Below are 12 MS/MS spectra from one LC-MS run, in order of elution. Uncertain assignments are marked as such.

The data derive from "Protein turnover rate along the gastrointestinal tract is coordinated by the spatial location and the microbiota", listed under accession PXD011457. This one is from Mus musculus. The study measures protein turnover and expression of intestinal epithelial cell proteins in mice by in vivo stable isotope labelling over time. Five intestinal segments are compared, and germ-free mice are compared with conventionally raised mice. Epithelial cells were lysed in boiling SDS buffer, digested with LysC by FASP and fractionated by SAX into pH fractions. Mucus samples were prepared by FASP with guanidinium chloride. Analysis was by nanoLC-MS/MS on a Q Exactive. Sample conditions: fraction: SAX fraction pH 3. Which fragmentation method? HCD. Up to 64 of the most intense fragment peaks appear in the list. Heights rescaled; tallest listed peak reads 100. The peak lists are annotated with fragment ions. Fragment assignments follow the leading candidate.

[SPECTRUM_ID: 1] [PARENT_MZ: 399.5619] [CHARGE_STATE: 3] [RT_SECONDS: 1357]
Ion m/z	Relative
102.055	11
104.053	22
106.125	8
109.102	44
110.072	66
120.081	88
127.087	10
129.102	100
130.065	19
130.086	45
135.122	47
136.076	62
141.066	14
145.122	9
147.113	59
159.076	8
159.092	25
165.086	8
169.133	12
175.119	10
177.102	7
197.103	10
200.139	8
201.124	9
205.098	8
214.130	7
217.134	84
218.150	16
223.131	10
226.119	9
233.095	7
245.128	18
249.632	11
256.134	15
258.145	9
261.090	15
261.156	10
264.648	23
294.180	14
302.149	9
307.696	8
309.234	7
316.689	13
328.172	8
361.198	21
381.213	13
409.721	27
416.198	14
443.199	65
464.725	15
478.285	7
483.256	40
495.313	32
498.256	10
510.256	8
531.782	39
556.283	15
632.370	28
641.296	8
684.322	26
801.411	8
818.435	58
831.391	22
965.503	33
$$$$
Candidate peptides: none found

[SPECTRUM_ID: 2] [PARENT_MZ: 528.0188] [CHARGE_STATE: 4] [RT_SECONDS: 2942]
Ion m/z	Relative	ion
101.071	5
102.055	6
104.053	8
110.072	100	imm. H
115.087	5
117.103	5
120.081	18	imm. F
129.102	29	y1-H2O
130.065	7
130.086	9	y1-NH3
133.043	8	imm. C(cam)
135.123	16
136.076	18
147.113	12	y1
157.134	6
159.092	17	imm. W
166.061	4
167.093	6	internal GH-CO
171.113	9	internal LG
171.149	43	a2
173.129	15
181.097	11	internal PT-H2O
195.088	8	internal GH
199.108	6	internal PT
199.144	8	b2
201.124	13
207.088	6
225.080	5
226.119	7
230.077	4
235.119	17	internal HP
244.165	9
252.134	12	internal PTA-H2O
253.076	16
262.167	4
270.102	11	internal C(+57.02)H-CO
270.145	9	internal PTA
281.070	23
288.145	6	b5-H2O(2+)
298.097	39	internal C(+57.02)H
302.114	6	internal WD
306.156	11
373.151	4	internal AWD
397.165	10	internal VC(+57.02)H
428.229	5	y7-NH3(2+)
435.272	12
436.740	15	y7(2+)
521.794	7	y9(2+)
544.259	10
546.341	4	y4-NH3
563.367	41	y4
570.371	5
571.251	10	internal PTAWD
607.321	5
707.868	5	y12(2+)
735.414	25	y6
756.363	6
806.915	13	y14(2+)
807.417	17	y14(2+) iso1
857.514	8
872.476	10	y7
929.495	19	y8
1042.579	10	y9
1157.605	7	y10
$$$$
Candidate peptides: {"VVC(+57.02)HPTAWDLGHGDFRIK with an M+1 precursor": "99%"}
Elemental formula: C95H142N28O25S | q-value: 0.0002 | Protein: Angiotensin-converting enzyme 2 (Ace2, Q8R0I0) | Order taken from the database: C3-H4, P5-T6, A7-W8, G13-D14, F15-I17

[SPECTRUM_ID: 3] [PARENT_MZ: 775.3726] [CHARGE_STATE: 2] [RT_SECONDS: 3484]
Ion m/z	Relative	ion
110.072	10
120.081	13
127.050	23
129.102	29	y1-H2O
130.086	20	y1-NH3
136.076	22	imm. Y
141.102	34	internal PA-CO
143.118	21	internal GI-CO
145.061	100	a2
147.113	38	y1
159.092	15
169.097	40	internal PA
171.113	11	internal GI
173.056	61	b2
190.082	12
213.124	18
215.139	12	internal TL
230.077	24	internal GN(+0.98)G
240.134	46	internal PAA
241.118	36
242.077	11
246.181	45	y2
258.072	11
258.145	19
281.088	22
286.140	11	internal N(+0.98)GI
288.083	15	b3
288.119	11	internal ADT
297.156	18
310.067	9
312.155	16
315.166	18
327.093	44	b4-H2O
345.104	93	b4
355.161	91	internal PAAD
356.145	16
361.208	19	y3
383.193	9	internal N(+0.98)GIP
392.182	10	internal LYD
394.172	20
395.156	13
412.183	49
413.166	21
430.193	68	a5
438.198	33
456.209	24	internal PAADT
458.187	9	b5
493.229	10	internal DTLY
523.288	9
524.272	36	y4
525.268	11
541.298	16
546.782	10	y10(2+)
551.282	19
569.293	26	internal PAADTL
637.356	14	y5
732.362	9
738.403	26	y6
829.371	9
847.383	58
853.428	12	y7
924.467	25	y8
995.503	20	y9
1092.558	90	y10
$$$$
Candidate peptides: {"DGN(+0.98)GIPAADTLYDVK": "99%"}
Elemental formula: C67H104N16O26 | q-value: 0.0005 | Protein: Sucrase-isomaltase, intestinal (Sis, F8VQM5) | Order taken from the database: D1-G2

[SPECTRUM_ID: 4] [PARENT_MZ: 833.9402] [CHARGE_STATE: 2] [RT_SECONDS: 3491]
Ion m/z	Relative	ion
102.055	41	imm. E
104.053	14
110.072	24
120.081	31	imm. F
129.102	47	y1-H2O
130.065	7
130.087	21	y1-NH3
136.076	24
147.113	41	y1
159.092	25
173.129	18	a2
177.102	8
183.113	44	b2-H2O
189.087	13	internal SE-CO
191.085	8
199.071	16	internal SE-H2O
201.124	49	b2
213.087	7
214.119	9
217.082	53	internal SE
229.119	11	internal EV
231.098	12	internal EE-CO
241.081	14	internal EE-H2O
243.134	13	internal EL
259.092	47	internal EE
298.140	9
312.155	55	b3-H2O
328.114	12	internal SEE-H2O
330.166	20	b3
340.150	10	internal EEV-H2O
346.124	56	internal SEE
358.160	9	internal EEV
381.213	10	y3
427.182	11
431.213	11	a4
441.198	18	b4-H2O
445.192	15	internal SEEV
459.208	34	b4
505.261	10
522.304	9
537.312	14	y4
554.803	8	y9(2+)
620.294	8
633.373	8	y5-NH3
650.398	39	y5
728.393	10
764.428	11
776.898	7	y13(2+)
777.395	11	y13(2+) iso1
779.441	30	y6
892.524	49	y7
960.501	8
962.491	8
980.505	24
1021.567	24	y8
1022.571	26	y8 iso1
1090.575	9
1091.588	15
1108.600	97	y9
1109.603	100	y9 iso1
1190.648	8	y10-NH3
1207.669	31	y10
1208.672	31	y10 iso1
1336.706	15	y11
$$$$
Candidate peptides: {"LSEEVSELELRSFK with an M+1 precursor": "99%"}
Elemental formula: C73H120N18O26 | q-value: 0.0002 | Protein: Caspase-8 (Casp8, O89110) | Order taken from the database: S12-F13

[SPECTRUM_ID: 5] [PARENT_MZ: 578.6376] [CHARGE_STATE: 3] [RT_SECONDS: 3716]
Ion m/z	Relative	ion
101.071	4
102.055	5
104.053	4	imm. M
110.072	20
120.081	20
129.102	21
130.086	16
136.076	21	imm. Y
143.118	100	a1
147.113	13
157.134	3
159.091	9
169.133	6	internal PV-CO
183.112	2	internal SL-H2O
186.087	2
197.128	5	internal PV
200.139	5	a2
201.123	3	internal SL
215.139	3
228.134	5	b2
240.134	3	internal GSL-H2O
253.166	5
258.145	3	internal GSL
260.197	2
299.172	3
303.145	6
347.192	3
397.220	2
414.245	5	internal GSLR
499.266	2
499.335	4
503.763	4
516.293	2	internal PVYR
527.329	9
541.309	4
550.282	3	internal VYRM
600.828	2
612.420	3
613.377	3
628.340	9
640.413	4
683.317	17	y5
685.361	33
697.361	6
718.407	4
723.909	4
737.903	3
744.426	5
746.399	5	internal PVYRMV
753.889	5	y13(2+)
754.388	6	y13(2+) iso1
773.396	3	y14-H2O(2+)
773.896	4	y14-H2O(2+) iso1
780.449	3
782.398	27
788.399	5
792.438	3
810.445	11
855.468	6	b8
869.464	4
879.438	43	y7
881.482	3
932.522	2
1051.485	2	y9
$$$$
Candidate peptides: {"(+57.02)-LGSLRVGDPVYRMVD": "35%", "none of these": "65%"}

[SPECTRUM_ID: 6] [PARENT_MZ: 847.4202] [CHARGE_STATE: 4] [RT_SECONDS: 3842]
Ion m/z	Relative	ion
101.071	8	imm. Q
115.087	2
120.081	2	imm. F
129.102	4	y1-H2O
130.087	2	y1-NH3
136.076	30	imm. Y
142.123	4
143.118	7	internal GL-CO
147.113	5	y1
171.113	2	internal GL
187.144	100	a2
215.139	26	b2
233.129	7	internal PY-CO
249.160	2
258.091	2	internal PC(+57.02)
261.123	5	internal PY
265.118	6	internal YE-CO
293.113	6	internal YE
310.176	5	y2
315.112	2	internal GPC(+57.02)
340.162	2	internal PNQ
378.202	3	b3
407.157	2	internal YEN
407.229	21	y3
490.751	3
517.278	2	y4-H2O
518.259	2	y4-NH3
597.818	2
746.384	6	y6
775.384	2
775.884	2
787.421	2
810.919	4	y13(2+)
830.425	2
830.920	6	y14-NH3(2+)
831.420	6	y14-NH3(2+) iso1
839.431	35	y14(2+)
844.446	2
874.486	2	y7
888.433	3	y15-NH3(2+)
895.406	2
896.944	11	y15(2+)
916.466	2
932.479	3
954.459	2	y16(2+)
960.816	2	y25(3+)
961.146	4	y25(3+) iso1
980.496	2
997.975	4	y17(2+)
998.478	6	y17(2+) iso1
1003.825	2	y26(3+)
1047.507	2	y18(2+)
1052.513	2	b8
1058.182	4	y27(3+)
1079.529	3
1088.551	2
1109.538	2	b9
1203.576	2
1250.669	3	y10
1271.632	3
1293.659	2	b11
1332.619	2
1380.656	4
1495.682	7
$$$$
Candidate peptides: {"TLYENFQRGLAVSDN(+0.98)GPC(+57.02)LGYRKPNQPYK": "99%"}
Elemental formula: C150H228N42O46S | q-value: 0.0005 | Protein: Long-chain-fatty-acid--CoA ligase 5 (Acsl5, Q8JZR0) | Order taken from the database: T1-L2, N5-R8, L10-A11, P17-L19, G20-R22, P24-Q26

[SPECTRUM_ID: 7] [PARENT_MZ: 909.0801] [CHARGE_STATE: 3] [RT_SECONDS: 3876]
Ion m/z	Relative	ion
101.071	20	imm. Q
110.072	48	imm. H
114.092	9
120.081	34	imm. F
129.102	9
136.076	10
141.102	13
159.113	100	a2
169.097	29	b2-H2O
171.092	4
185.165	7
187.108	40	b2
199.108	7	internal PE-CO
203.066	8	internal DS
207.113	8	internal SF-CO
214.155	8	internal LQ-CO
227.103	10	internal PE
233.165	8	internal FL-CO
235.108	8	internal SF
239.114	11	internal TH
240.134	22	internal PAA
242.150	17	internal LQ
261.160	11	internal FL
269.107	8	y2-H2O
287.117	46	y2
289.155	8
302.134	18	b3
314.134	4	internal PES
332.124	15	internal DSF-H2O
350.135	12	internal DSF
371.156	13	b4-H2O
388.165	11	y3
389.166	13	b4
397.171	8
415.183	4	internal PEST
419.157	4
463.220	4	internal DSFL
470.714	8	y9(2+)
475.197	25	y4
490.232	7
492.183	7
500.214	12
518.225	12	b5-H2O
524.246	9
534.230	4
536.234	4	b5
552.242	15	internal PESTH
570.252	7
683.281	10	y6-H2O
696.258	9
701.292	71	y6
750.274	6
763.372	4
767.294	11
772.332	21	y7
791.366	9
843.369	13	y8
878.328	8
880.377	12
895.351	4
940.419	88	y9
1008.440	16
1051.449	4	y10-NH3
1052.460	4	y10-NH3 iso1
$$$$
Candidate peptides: {"SVDSFLQADGHEEQLQPAAPESTHM with an M+1 precursor": "90%"}
Elemental formula: C115H174N32O43S | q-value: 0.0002 | Protein: Sodium/hydrogen exchanger 3 (Slc9a3, G3X939) | Order taken from the database: S1-V2, L6-Q16, P20-E21, H24-M25

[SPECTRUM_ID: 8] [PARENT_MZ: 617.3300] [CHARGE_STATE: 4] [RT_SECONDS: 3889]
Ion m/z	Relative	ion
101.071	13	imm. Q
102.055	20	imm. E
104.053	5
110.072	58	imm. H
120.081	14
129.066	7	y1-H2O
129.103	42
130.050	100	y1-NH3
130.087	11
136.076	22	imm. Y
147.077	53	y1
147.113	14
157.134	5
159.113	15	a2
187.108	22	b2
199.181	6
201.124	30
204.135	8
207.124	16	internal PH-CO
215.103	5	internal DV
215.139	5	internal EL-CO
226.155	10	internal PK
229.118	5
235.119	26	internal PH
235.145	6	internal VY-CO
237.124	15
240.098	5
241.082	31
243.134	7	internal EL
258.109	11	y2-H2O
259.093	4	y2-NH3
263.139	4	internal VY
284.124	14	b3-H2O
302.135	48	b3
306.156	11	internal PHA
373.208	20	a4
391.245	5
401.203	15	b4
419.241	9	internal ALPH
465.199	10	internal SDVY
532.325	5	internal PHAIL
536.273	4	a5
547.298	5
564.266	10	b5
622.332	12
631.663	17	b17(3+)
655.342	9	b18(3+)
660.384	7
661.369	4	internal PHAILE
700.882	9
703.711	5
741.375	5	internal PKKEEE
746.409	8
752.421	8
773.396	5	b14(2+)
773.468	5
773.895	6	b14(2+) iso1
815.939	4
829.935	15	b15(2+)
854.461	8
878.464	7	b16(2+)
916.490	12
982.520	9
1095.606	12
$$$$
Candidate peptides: {"VSDVYPKKEEELGALPHAILEQ with an M+1 precursor": "99%"}
Elemental formula: C111H177N27O36 | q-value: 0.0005 | Protein: Solute carrier family 2, facilitated glucose transporter member 5 (Slc2a5, Q9WV38) | Order taken from the database: V1-S2, P6-A14, I19-E21

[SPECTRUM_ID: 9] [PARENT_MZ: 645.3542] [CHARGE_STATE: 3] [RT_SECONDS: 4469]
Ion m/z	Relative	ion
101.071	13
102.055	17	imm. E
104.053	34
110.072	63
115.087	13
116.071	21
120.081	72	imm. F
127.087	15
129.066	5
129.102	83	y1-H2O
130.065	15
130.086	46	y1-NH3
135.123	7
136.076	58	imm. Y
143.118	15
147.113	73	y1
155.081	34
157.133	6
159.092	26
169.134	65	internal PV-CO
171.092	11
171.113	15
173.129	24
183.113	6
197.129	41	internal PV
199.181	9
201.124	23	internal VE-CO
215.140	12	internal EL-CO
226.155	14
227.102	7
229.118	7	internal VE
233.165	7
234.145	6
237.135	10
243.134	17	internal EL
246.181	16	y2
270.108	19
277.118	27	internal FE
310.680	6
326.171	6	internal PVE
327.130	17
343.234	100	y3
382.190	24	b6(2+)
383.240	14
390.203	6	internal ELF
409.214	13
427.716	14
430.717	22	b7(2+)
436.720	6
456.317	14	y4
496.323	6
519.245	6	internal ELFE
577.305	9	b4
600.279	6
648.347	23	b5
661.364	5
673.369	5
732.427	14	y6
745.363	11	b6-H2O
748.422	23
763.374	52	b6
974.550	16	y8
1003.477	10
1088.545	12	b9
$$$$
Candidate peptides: {"RKYEADPVELFEIPVK with an M+1 precursor": "99%"}
Elemental formula: C90H141N21O26 | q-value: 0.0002 | Protein: Glycerophosphocholine phosphodiesterase GPCPD1 (Gpcpd1, Q8C0L9) | Order taken from the database: R1-E4, F11-E12

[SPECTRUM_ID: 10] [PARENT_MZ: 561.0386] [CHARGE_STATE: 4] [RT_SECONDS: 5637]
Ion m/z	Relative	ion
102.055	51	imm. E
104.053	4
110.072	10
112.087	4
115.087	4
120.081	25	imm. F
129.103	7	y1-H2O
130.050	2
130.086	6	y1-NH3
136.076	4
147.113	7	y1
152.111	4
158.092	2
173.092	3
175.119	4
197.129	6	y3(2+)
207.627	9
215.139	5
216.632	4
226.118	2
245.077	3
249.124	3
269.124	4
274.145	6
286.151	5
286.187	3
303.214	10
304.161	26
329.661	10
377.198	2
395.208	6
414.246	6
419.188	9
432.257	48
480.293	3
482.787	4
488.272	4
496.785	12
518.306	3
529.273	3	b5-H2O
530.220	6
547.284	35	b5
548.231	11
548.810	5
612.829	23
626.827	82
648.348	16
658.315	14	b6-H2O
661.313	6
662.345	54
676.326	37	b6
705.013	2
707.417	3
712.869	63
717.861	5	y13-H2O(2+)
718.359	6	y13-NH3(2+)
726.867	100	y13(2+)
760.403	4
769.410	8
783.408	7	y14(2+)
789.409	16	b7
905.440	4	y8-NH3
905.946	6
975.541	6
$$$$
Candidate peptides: {"(+57.02)-FGATLEIVTDKSQEGSQFVK": "35%", "none of these": "65%"}

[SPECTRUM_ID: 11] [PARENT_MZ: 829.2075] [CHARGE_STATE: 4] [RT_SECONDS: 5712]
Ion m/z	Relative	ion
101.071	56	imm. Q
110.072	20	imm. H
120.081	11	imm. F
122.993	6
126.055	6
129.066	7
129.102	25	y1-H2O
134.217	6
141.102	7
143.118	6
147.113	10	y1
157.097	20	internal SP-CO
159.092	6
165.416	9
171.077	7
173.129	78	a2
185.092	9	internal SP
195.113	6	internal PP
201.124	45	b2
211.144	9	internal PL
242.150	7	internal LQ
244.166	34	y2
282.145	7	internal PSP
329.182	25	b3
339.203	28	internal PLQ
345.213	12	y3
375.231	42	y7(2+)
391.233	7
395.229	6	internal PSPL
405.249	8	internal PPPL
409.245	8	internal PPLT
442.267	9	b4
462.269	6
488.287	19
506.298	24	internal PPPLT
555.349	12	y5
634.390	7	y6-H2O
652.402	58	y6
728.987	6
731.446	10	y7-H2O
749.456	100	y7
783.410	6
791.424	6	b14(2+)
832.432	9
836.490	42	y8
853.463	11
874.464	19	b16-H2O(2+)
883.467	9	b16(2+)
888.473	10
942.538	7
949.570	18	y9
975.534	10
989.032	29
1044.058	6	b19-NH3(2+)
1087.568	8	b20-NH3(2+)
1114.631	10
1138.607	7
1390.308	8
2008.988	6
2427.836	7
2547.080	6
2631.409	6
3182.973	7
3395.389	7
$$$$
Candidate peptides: {"SLQLVDSRLTPFHSPSPLQSTALSPPPLTPK with an M+2 precursor": "90%"}
Elemental formula: C150H243N39O45 | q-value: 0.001 | Protein: Dedicator of cytokinesis protein 5 (Dock5, B2RY04) | Order taken from the database: S1-L2, V5-S14, P15-S16, P17-A22, P27-L28

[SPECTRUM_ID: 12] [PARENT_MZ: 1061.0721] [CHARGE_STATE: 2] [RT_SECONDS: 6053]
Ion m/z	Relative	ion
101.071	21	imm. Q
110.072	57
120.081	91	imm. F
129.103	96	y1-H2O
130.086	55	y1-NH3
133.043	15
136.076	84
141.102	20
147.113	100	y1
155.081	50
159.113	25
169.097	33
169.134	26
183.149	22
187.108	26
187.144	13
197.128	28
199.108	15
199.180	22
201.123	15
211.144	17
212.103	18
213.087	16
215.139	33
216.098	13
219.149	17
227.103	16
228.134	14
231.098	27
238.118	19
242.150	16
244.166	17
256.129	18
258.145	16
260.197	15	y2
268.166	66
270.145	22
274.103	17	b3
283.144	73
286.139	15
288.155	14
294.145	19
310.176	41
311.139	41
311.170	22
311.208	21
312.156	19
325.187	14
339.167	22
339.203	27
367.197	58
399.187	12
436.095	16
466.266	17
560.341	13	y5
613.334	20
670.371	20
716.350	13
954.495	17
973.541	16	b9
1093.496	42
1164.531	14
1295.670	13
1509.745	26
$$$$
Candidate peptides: {"ASDVLARFLSQESGVAQTLK with an M+1 precursor": "50%", "none of these": "50%"}